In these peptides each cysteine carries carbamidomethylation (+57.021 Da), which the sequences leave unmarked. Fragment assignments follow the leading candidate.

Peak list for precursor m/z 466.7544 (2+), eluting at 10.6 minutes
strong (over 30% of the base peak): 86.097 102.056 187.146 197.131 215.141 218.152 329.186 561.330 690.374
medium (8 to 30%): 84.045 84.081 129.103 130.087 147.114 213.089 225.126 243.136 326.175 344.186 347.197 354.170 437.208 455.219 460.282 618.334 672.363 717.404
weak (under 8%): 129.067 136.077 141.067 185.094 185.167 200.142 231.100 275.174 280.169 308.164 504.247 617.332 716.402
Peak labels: y1 +K (147.114), y2 +A (218.152), y3 +E (347.197), y4 +L (460.282), y5 +T (561.330), y6 +E (690.374), b2 +EL (243.136), y1-H2O (129.103), y1-NH3 (130.087), y2-H2O (200.142), y3-H2O (329.186), y6-H2O (672.363), b2-H2O (225.126), b3-H2O (354.170), b4-H2O (455.219), a1 (102.056), a2 (215.141), a3 (344.186), internal ET-H2O (213.089), internal ET (231.100), E-H2O immonium (84.045), K-NH3 immonium (84.081), L/I immonium (86.097)
Suggested sequence: ELETLEAK (secure)
Modifications: none | Elemental formula: C40H69N9O16 | Theoretical neutral mass: 931.4862 Da | Share of listed intensity explained: 73% | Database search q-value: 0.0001 | Taxon: Saccharomyces cerevisiae | Neutral mass: 931.494 Da | Order taken from the database: E1-L2

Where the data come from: In terms of species, the sample is from Saccharomyces cerevisiae. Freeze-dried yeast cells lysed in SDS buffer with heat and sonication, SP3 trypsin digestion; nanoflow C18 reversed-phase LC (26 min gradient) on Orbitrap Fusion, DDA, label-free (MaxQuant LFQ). Recorded for this sample: method: nano C18 LC, Orbitrap Fusion DDA, label-free. The sample was digested using trypsin. The spectra were recorded with HCD fragmentation.